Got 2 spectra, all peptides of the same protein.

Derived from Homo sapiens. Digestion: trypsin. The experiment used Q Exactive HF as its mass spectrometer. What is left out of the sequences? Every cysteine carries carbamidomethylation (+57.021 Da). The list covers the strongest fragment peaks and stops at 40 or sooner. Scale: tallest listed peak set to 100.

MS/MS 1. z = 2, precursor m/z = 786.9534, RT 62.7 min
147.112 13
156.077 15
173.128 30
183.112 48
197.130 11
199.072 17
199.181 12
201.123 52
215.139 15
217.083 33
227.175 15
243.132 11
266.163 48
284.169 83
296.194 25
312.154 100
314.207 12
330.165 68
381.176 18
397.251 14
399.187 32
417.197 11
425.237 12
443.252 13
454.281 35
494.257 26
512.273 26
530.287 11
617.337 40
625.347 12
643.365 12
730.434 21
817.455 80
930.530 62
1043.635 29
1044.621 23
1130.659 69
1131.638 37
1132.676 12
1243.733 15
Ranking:
1. LSELSLLSLYGIHK (firm)
Ion assignments: {"y1": 147.112, "a2": 173.128, "b2-H2O": 183.112, "int. SE-H2O": 199.072, "int. LL-CO": 199.181, "b2": 201.123, "int. EL-CO": 215.139, "int. SE": 217.083, "int. LL": 227.175, "int. EL": 243.132, "y2-H2O": 266.163, "y2": 284.169, "int. LSL-H2O": 296.194, "b3-H2O": 312.154, "int. LSL": 314.207, "b3": 330.165, "y3": 397.251, "int. SELS": 417.197, "b4-H2O": 425.237, "b4": 443.252, "y4": 454.281, "b5-H2O": 512.273, "b5": 530.287, "y5": 617.337, "b6-H2O": 625.347, "b6": 643.365, "y6": 730.434, "y7": 817.455, "y8": 930.530, "y9": 1043.635, "y10": 1130.659, "y11": 1243.733}

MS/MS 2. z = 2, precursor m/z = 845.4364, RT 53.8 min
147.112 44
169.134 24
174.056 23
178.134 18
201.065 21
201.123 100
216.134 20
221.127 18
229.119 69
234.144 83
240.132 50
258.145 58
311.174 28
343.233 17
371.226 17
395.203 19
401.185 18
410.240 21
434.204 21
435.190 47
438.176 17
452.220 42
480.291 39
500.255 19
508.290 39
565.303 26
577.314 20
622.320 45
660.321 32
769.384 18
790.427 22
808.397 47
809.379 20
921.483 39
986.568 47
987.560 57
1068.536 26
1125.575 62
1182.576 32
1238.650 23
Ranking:
1. LSGLHGQDLFGIW[Dioxidation]SK (good)
Ion assignments: {"y1": 147.112, "b2": 201.123, "y2-H2O": 216.134, "int. DL": 229.119, "y2": 234.144, "b3-H2O": 240.132, "b3": 258.145, "a4": 343.233, "b4": 371.226, "int. SGLH": 395.203, "y3-H2O": 434.204, "y3-NH3": 435.190, "y3": 452.220, "a5": 480.291, "b5": 508.290, "b6": 565.303, "y5": 622.320, "y11 2+": 660.321, "y6": 769.384, "b8": 808.397, "b9": 921.483, "b10": 1068.536, "b11": 1125.575, "y10": 1182.576, "b12": 1238.650}

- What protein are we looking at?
  Prostatic acid phosphatase (ACP3, P15309).

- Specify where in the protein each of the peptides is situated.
  LSGLHGQDLFGIWSK (194-208), LSELSLLSLYGIHK (238-251).

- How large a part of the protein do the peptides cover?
  Residue count: 29 covered of 386 total (8%).